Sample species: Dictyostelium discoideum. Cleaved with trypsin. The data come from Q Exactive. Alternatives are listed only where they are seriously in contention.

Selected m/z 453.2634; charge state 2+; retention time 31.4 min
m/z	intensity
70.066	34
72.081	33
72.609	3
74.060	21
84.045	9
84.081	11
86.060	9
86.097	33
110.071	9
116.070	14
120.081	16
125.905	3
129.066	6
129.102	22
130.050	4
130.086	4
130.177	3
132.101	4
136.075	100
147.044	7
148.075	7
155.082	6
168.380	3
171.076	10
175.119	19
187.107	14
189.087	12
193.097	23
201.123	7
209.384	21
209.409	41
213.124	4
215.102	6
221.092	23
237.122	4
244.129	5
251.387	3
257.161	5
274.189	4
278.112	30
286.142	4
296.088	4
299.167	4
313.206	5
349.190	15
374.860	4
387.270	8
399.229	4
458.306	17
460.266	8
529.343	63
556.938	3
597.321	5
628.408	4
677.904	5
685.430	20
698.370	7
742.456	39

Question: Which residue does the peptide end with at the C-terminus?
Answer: Arginine, i.e. R.

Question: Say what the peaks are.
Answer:
  72.081 imm. V
  86.097 imm. L/I
  136.075 imm. Y
  175.119 y_1
  193.097 a_2
  221.092 b_2
  257.161 y_2-NH3
  274.189 y_2
  278.112 b_3
  387.270 y_3
  458.306 y_4
  529.343 y_5
  628.408 y_6
  685.430 y_7
  742.456 y_8

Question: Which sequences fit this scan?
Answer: YGGVAALVR (high)

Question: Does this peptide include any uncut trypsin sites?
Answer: Missed sites: 0.

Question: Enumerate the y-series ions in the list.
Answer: y1, y2, y3, y4, y5, y6, y7 and y8.

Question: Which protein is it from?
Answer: Carboxypeptidase Q (DDB_G0285823, Q54MN6), residues 234 to 242.

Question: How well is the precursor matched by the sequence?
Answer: The mass error is -0.9 ppm, as the calculated m/z is 453.2638.